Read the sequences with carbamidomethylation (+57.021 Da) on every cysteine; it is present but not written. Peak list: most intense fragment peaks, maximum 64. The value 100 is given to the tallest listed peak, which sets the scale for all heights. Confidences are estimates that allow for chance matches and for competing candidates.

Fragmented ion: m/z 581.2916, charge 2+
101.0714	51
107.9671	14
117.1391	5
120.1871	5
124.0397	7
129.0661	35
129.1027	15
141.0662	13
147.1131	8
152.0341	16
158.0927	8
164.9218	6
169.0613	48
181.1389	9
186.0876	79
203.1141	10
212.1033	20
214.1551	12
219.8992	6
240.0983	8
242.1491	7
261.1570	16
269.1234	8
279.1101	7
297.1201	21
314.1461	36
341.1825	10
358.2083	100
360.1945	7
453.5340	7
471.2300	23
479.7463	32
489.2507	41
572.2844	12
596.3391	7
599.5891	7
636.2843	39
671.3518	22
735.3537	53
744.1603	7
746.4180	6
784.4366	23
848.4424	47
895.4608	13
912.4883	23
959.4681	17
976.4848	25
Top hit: GQQLVM[Oxidation]MPNK (confidence 0.95)
Molecular formula: C48H84N14O15S2
Monoisotopic mass: 1160.5682 Da
Precursor mass error: +0.4 ppm
Intensity explained: 70%
Precursor neutral mass: 1160.569 Da
Order not fixed by the main ion series: G1-Q2
Ion assignments: immonium Q (101.0714), y1-H2O (129.1027), y1 (147.1131), a2 (158.0927), b2-NH3 (169.0613), b2 (186.0876), int PN (212.1033), int QL-CO (214.1551), int QL (242.1491), y2 (261.1570), b3-NH3 (297.1201), b3 (314.1461), y3-NH3 (341.1825), y3 (358.2083), int LVM[Oxidation] (360.1945), y4 (489.2507), prec-H2O^2+ (572.2844), y5 (636.2843), y6-CH4SO (671.3518), y6 (735.3537), y7-CH4SO (784.4366), y7 (848.4424), y8-NH3 (959.4681)

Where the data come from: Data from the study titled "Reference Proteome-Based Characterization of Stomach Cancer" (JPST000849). The biological material was derived from Homo sapiens. Digestion protease: trypsin. MS2 spectra: HCD, acquired on Q Exactive.